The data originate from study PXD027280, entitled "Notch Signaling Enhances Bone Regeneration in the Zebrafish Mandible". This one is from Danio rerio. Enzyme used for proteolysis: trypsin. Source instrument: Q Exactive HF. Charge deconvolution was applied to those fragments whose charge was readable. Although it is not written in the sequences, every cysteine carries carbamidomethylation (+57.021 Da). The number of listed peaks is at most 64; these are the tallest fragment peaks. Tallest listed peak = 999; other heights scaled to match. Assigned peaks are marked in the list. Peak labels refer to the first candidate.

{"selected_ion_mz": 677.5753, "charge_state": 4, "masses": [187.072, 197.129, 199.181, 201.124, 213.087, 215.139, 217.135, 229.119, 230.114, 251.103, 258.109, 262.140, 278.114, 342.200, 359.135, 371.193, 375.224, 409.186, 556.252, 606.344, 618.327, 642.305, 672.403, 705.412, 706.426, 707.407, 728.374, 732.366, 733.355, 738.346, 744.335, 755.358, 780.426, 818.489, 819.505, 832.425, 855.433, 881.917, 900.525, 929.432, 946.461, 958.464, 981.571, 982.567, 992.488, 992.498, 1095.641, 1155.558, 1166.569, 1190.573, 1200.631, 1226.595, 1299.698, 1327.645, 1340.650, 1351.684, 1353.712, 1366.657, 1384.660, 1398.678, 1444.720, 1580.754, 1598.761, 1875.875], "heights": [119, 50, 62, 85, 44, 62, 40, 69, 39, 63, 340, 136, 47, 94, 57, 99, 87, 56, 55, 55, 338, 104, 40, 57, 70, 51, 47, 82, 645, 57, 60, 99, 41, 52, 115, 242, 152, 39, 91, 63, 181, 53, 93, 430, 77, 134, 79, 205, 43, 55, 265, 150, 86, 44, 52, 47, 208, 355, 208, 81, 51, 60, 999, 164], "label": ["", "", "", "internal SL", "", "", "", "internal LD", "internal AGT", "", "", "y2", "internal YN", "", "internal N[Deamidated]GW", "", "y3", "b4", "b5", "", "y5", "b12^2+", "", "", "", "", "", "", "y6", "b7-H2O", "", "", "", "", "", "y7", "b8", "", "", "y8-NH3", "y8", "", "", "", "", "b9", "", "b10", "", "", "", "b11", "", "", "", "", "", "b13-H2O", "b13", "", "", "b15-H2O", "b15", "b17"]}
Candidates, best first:
1. AEAHFSLVHYAGTVDYNVN[Deamidated]GWLDK | 0.99
PTMs: deamidation on N19
Elemental formula: C124H175N31O38
Calculated monoisotopic mass: 2706.2714 Da
Mass error: +0.2 ppm
Matched intensity: 57%
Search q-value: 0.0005